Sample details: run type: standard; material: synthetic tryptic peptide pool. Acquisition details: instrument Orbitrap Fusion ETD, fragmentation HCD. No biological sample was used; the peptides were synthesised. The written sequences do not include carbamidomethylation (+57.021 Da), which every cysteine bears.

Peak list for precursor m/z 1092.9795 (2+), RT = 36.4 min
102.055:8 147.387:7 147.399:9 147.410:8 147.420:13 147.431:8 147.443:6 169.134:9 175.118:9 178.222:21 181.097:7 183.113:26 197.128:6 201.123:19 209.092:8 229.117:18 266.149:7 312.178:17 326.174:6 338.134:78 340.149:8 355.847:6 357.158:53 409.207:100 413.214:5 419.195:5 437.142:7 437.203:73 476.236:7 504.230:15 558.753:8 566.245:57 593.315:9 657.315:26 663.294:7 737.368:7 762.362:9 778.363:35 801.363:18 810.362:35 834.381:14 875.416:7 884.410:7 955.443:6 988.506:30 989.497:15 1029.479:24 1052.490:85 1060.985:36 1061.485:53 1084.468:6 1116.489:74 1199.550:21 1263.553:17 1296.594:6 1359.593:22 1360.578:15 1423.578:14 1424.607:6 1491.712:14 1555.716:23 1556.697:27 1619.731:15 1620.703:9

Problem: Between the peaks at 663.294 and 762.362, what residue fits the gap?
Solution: They sit 99.068 apart, and that matches valine (V) (residue mass 99.068).

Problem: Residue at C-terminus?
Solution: Arginine, symbol R.

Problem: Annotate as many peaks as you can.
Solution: immonium E 102.06, y1 175.12, a2 181.10, b2 209.09, y2 312.18, internal PEV 326.17, b3 338.13, internal PVC 357.16, a4 409.21, b4-H2O 419.20, b4 437.20, internal PVCF 504.23, y10++ 558.75, b5 566.25, y5-CH4SO 593.32, y5 657.32, b6 663.29, y7-CH4SO 737.37, b7 762.36, y14-CH4SO++ 778.36, y7 801.36, y14++ 810.36, y8-CH4SO 884.41, y9-CH4SO 955.44, y10-CH4SO 1052.49, precursor-CH4SO++ 1060.99, precursor-CH4SO++ M+1 1061.49, precursor-NH3++ 1084.47, y10 1116.49, y11-CH4SO 1199.55, y11 1263.55, y12-CH4SO 1359.59, y12-CH4SO M+1 1360.58, y12 1423.58, b13-NH3 1424.61, y14-CH4SO 1555.72, y14-CH4SO M+1 1556.70, y14 1619.73

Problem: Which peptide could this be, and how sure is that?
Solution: [-17.0265]-QPEVEPVCFPAM[+15.9949]GSPTM[+15.9949]HR (very strong, 99%)